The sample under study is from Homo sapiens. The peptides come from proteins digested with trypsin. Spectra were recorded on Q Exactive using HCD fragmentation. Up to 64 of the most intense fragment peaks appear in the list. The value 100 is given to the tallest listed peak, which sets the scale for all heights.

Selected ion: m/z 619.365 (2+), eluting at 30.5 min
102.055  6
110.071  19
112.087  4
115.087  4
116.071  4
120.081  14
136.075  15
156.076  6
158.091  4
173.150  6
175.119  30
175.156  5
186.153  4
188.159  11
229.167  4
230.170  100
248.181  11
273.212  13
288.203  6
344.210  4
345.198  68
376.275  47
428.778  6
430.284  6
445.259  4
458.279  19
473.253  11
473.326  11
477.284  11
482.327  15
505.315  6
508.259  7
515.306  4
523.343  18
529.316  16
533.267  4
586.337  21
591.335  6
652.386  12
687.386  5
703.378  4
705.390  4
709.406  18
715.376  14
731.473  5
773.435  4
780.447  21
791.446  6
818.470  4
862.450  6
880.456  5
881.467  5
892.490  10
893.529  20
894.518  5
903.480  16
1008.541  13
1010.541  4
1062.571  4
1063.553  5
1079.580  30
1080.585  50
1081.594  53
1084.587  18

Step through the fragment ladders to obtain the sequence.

The precursor, m/z 619.365 with charge state 2+, has neutral mass 1236.715 Da.

y ladder from the C-terminus, baseline water + proton = 19.018:
y1 376.275: +357.257 = K(+229.16)
y2 523.343: +147.068 = F
y3 652.386: +129.043 = E
y4 709.406: +57.020 = G
y5 780.447: +71.041 = A
y6 893.529: +113.082 = L/I
The gap from the last y ion to the whole peptide (MH+) is 344.19, which corresponds to D with the terminal +229.16

b series | from N-terminus | start H+ (1.007):
b1 345.198: +344.191 = D with the terminal +229.16
b2 458.279: +113.081 = L/I
b3 529.316: +71.037 = A
b4 586.337: +57.021 = G
b5 715.376: +129.039 = E
b6 862.450: +147.074 = F
From the last b ion to the whole peptide (MH+ - H2O): 357.26 = K(+229.16)

We match the spectrum to (tmt)-DIAGEFK(tmt), calculated mass 1236.712 Da. The steps do not tell L from I, so the letters chosen there are not shown by the ladders.

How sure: firm
Explained peaks: 376.275 y1, 523.343 y2, 652.386 y3, 709.406 y4, 780.447 y5, 893.529 y6, 345.198 b1, 458.279 b2, 529.316 b3, 586.337 b4, 715.376 b5, 862.450 b6, 430.284 a2, 687.386 a5, 102.055 immonium E, 120.081 immonium F, 230.170 tag ion